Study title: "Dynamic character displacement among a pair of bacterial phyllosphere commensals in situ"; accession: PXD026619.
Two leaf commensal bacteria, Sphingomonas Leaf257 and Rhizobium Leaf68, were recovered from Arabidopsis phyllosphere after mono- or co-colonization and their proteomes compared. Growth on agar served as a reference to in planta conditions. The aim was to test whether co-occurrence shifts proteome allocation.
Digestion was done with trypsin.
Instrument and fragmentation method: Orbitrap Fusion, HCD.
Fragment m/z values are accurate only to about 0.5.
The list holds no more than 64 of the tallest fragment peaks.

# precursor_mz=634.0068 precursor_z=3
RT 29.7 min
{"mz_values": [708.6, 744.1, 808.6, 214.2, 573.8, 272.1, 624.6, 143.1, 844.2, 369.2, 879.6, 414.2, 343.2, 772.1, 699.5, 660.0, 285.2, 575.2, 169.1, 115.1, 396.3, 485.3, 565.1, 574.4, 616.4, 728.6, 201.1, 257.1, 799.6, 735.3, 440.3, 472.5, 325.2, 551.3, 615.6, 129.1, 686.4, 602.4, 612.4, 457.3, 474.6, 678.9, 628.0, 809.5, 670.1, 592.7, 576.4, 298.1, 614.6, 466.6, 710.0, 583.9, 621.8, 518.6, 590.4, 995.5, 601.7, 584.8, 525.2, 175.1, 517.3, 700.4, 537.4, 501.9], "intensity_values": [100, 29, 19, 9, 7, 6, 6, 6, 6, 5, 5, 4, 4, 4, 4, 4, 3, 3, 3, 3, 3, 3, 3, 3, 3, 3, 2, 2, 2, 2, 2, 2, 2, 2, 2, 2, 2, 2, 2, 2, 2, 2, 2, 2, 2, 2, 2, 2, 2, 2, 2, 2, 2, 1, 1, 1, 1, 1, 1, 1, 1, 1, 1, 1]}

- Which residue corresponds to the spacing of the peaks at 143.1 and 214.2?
  Gap of 71.1 observed, consistent with residue mass 71.0 for alanine (A).

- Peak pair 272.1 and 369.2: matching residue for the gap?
  Between the peaks lies a gap of 97.1, matching proline (P), for which the residue mass is 97.1.

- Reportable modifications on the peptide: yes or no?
  No reportable modification.

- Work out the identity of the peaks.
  {"y14^2": 708.6, "y15^2": 744.1, "y16^2": 808.6, "b3": 214.2, "y11^2": 573.8, "y2": 272.1, "b2": 143.1, "y17^2": 844.2, "y3": 369.2, "y18^2": 879.6, "b5": 414.2, "y13^2": 660.0, "b4": 285.2, "a2": 115.1, "b5-H2O": 396.3, "b6": 485.3, "a4": 257.1, "y4": 440.3}

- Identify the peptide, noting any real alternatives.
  {"AAAAEAPATPTGPTRPAPPR": 0.99}

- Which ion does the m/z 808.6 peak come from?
  The annotation at m/z 808.6 is y16^2, which stands for the last 16 residues (EAPATPTGPTRPAPPR), charge 2+.

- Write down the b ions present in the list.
  b2, b3, b4, b5 and b6.

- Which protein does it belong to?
  Penicillin-binding protein 1A (N4G62_08765, A0ABU5LQV6, Sphingomonas sanguinis), residues 799 to 818.